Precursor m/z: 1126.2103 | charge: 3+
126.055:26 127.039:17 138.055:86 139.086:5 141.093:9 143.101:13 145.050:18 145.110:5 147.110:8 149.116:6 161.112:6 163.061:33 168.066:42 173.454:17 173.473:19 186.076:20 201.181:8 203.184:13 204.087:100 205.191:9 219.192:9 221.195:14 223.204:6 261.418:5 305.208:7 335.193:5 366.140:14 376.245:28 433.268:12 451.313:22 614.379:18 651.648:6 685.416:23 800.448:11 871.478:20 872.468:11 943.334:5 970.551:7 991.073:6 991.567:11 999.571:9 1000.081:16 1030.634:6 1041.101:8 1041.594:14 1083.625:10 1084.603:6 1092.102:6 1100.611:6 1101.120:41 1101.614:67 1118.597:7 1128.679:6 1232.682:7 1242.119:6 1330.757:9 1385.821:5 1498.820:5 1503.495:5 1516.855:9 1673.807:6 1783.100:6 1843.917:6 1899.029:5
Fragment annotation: 204.09 (HexNAc); 138.06 (HexNAc fragment); 1101.61 (Y1++ iso1); 168.07 (HexNAc-2H2O); 1101.12 (Y1++); 376.25 (b1); 685.42 (y3); 451.31 (y1); 186.08 (HexNAc-H2O); 871.48 (y5); 614.38 (y2); 1000.08 (Y0++ iso1); 366.14 (HexHexNAc); 433.27 (b2); 800.45 (y4); 1083.63 (y7); 999.57 (Y0++); 970.55 (y6); 305.21 (intact tag)
Ranking:
1. [+304.2054]-AGPN[+1378.4757]GTLLVADAYK[+304.2054] | 0.90
Elemental formula: C128[13C]14H234N24[15N]2O66 | Precursor mass error: -2.2 ppm | Backbone bonds with an ion: 9 of 13 | Order not shown by the fragments: P3-L7

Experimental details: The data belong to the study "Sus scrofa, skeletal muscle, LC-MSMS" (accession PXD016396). The biological material was derived from Sus scrofa domesticus. Muscle lysed in SDS/urea buffer with PMSF, reduced with TCEP, alkylated with iodoacetamide, trypsin digested, iTRAQ 8-plex labelled, pooled and fractionated; nano-LC-MS/MS on an Orbitrap instrument. Sample conditions: run type: fraction series; strain: Duroc x Landrace x Large White crossbred; material: longissimus dorsi skeletal muscle; multiplexed diets: control (1.31% lysine), lysine deficiency (0.83% lysine), lysine rescue, pooled reference; fraction: 14. Digestion enzyme: trypsin. Run on Orbitrap Fusion, fragmented with HCD.